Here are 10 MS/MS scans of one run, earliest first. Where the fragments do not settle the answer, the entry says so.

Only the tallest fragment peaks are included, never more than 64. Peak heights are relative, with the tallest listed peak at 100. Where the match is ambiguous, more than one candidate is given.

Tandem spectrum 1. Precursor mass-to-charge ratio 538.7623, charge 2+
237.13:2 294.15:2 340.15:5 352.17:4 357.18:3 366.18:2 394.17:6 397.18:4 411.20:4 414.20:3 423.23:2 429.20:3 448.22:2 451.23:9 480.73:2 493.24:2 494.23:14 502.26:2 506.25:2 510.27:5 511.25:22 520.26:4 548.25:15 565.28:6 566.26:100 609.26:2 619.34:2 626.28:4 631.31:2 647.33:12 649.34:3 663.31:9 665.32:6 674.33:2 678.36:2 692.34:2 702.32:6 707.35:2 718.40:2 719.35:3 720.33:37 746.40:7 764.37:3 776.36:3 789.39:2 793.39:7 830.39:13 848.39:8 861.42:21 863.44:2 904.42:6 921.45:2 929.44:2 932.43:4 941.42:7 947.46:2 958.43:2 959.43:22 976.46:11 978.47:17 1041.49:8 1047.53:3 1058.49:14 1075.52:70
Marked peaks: 237.13 [b2] | 340.15 [y3-NH3] | 352.17 [b3] | 357.18 [y3] | 394.17 [internal PGQQ[Ammonia-loss]] | 397.18 [y4-NH3] | 414.20 [y4] | 429.20 [internal VDVD] | 451.23 [b4] | 494.23 [y5-NH3] | 511.25 [y5] | 548.25 [b5-H2O] | 566.26 [b5] | 609.26 [y6-NH3] | 626.28 [y6] | 663.31 [b6] | 692.34 [a7] | 702.32 [b7-H2O] | 720.33 [b7] | 830.39 [b8-H2O] | 848.39 [b8] | 941.42 [b9-H2O] | 959.43 [b9]
Possible identities: {"HVDVDPGQQ[Ammonia-loss]V": 0.40}

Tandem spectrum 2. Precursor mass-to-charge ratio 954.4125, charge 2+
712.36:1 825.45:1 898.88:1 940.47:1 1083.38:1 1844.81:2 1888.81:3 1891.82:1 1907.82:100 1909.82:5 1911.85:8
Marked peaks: 712.36 [b7] | 825.45 [b8] | 940.47 [b9] | 1083.38 [y9] | 1907.82 [precursor]
Possible identities: {"LPVSEADLDGNDE[Methyl]GC[Carbamidomethyl]M[Oxidation]R": 0.20, "LPVSEADLDGND[Methyl]EGC[Carbamidomethyl]M[Oxidation]R": 0.15}

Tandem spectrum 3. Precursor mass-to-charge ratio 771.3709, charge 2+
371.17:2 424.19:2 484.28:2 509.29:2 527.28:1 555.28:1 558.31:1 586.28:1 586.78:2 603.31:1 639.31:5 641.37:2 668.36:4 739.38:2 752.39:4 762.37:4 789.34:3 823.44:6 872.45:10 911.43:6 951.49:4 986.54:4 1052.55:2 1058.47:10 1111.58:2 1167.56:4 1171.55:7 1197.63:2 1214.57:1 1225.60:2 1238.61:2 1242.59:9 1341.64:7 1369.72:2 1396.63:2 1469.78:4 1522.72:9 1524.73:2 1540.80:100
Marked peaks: 484.28 [b5] | 586.28 [y9^2+] | 739.38 [precursor-CH4SO^2+] | 762.37 [precursor-H2O^2+] | 911.43 [y7] | 1058.47 [y8] | 1171.55 [y9] | 1214.57 [b11-H2O] | 1242.59 [y10] | 1341.64 [y11]
Possible identities: {"EAVALM[Oxidation]C[Propionamide]EVQAYK": 0.35, "SGSAADTQALSDYVR picked at isotope +1": 0.15}

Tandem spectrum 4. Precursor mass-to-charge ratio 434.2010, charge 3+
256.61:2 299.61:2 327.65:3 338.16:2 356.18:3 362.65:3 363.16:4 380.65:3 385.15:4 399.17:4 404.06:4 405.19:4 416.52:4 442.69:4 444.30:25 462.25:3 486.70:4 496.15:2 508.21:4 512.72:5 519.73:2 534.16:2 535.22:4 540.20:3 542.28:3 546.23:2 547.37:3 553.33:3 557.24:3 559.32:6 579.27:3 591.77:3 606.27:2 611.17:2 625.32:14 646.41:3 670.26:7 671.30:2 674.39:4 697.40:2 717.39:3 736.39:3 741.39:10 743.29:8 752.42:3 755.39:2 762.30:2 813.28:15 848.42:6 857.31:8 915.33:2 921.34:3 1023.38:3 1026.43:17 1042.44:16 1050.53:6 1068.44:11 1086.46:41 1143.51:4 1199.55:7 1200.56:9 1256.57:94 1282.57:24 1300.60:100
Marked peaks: 442.69 [y8^2+] | 444.30 [y4] | 508.21 [y9^2+] | 535.22 [y10-NH3^2+] | 559.32 [y5] | 591.77 [y11-NH3^2+] | 717.39 [y7] | 857.31 [b8] | 1068.44 [y10-H2O] | 1086.46 [y10] | 1199.55 [y11] | 1200.56 [y11 isotope] | 1300.60 [precursor]
Possible identities: {"TIAMEGTDGLVR plus a calcium ion in place of two protons (+37.947 Da), site not determined": 0.90}

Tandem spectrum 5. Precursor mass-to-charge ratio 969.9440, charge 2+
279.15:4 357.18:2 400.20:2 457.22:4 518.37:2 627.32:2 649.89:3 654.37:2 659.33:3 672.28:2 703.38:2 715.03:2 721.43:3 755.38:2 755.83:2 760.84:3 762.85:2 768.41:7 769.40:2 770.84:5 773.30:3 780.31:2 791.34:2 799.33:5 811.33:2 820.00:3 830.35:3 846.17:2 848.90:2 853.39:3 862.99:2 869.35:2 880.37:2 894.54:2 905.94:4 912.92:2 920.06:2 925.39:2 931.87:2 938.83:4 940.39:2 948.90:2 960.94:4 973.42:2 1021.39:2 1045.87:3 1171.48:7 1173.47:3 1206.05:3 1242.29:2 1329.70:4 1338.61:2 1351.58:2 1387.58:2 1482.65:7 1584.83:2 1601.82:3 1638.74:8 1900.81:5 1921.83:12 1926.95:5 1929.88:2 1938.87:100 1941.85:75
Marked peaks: -
Possible identities: no peptide assigned

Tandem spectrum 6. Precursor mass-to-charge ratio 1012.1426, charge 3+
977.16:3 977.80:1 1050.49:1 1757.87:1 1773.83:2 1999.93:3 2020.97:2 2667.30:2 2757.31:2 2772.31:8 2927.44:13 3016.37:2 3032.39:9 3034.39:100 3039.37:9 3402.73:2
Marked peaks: 1050.49 [y19^2+] | 1773.83 [y16] | 3034.39 [precursor]
Possible identities: {"TC[Carbamidomethyl]PFGDAWVQVPTATNTAH[Oxidation]SLVEC[Carbamidomethyl]SNR": 0.20, "TC[Carbamidomethyl]PFGDAWVQVP[Oxidation]TATNTAHSLVEC[Carbamidomethyl]SNR": 0.10}

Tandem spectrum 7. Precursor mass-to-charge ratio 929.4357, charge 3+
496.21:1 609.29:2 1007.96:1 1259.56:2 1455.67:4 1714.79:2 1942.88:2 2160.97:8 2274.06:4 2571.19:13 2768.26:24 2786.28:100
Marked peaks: 496.21 [b5-NH3] | 609.29 [b6-NH3] | 1259.56 [y11] | 1455.67 [y13] | 1942.88 [y18] | 2160.97 [y20] | 2274.06 [y21] | 2571.19 [y24] | 2786.28 [precursor]
Possible identities: {"QSPAEIFADLGSDPVN[Deamidated]GM[Oxidation]TQHDVQGR": 0.35, "QSPAEIFADLGSDPVNGM[Oxidation]TQHDVQ[Deamidated]GR": 0.05, "QSPAEIFADLGSDPVNGM[Oxidation]TQ[Deamidated]HDVQGR": 0.05}

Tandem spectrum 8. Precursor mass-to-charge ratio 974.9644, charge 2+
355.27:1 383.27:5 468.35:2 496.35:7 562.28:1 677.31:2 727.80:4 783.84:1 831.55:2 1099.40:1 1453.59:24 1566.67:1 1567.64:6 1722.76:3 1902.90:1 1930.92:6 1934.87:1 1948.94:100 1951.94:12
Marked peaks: 355.27 [a4] | 383.27 [b4] | 468.35 [a5] | 496.35 [b5] | 562.28 [y4] | 677.31 [y5] | 783.84 [y12^2+] | 1453.59 [y11] | 1566.67 [y12] | 1722.76 [y14] | 1948.94 [precursor]
Possible identities: {"LLGVLPQEDC[Carbamidomethyl]FN[Deamidated]C[Carbamidomethyl]QVR": 0.80}

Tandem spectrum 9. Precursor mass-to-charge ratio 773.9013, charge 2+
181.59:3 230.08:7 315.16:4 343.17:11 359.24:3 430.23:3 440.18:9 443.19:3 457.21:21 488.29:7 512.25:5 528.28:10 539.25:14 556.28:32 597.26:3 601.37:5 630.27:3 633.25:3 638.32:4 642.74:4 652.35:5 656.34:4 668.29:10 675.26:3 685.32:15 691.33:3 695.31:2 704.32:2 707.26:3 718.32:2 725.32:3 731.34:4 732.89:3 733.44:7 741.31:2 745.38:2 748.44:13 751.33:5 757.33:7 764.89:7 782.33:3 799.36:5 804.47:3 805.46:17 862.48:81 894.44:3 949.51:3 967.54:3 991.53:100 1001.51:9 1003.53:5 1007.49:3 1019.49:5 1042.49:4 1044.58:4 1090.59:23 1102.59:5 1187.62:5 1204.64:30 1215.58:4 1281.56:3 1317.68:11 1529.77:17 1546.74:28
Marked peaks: 230.08 [b2] | 343.17 [b3] | 359.24 [y3] | 440.18 [b4-NH3] | 457.21 [b4] | 488.29 [y4] | 528.28 [a5] | 539.25 [b5-NH3] | 556.28 [b5] | 601.37 [y5] | 668.29 [b6-NH3] | 685.32 [b6] | 725.32 [b7-NH3] | 748.44 [y6] | 799.36 [b8] | 805.46 [y7] | 862.48 [y8] | 991.53 [y9] | 1042.49 [b10-NH3] | 1090.59 [y10] | 1187.62 [y11-NH3] | 1204.64 [y11]
Possible identities: {"NN[Deamidated]INVEGGFIEIAR": 0.90, "N[Deamidated]NINVEGGFIEIAR": 0.05}

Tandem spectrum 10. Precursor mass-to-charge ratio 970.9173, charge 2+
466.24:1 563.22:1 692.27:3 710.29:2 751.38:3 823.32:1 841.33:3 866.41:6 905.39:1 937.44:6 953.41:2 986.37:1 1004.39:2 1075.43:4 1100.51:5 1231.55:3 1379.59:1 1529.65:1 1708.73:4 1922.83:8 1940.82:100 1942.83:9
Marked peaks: 466.24 [y4] | 563.22 [b6] | 692.27 [b7-H2O] | 710.29 [b7] | 751.38 [y7] | 823.32 [b8-H2O] | 841.33 [b8] | 866.41 [y8] | 905.39 [y17^2+] | 937.44 [y9] | 986.37 [b9-H2O] | 1004.39 [b9] | 1075.43 [b10] | 1100.51 [y10] | 1231.55 [y11] | 1708.73 [y16] | 1940.82 [precursor]
Possible identities: {"MTGEGSFMYAN[Deamidated]GDIFSGR": 0.99}

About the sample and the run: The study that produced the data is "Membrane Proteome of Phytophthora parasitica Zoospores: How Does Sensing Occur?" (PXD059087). The origin of the sample is Phytophthora nicotianae. Flagella and cell bodies separated, membrane proteins enriched (Mem-PER kit), SDS-PAGE gel bands trypsin-digested, C18 desalted; nanoElute C18 Aurora column, timsTOF Pro, positive DDA-PASEF, PEAKS label-free quantification. The sample: material: zoospore flagella membrane fraction; time: zoospore stage; medium: V8 liquid medium, then 2% water agar for 7 days, zoospores released in water; extract: membrane-enriched (Mem-PER), SDS-PAGE gel band in-gel tryptic digest. Proteolytic enzyme: trypsin. Tandem mass spectra were obtained on timsTOF Pro.